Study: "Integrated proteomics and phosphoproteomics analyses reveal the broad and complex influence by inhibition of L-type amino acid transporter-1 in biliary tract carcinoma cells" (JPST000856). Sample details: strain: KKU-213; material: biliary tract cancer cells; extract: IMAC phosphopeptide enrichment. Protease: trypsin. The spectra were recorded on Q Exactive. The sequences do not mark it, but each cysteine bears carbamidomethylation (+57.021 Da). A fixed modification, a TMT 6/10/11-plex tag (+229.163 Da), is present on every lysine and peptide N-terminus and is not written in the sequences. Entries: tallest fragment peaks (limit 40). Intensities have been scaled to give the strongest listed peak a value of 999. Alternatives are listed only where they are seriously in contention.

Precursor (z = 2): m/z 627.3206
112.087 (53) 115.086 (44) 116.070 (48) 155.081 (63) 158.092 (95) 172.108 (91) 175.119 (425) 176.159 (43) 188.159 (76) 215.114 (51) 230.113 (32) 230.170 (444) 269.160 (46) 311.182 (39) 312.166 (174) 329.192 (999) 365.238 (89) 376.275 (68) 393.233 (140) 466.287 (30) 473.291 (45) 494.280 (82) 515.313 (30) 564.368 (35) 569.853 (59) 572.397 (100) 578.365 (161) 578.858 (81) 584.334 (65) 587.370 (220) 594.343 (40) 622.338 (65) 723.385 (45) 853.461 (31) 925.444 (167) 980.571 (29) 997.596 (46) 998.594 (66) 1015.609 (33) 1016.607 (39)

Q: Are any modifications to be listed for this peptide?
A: Modifications to report: none.

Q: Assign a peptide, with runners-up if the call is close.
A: YTQTSDPGR, 0.99

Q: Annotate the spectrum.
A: immonium R-NH3 112.087, internal PG 155.081, y1-NH3 158.092, y1 175.119, y2-NH3 215.114, internal TQ 230.113, intact tag 230.170, y3-H2O 311.182, y3-NH3 312.166, y3 329.192, a1 365.238, b1 393.233, a2 466.287, b2 494.280, a3 594.343, b3 622.338, b4 723.385, b6 925.444

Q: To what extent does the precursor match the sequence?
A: Taking 627.3198 as the calculated m/z, the error equals +1.3 ppm.

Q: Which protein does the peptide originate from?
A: Regulator of microtubule dynamics protein 3 (RMDN3, Q96TC7), residues 53 to 61.

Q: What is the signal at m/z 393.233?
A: Ion b1 is the peak at m/z 393.233: the first residue (Y), charge 1+.

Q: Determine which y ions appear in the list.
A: y1 and y3.